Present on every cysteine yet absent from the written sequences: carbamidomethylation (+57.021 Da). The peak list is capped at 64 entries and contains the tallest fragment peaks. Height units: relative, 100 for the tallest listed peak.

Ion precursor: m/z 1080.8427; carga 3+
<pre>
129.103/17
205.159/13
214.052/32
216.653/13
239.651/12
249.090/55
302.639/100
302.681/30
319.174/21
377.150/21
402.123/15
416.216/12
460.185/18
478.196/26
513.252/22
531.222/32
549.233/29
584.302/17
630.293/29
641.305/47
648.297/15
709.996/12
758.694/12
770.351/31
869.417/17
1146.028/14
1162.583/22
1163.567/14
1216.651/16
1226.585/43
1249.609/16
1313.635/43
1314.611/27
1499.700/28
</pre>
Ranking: {"TM[Oxidation]QTAVGVFGGGNYADGVSVSPLM[Oxidation]VEGAGHSGR": "probable"}
Monoisotopic mass: 3239.4976 Da; Precursor mass error: +2.7 ppm; Share of listed intensity explained: 57%; Protein: Phosphoglycerate mutase-like protein (LOC100824766, I1IVZ3); Species: Brachypodium distachyon; Precursor neutral mass: 3239.506 Da; Order not fixed by the main ion series: T1-M2, G7-V18, S19-V20, P22-M24, G27-A28, G29-H30, S31-R33
Fragment ions:
- b2, 249.090
- y3, 319.174
- b3, 377.150
- b4-18, 460.185
- b4, 478.196
- y5, 513.252
- b5-18, 531.222
- b5, 549.233
- b6-64, 584.302
- b6-18, 630.293
- y7, 641.305
- b6, 648.297
- y8, 770.351
- y9, 869.417
- y12, 1226.585
- y13, 1313.635
- y15, 1499.700

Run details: The sample under study is from Brachypodium distachyon. Conditions of this sample: material: leaf; health: healthy; extract: co-immunoprecipitation eluate, in-gel trypsin digest. Protease for the digest: trypsin. Spectra were recorded on Q Exactive HF using HCD fragmentation.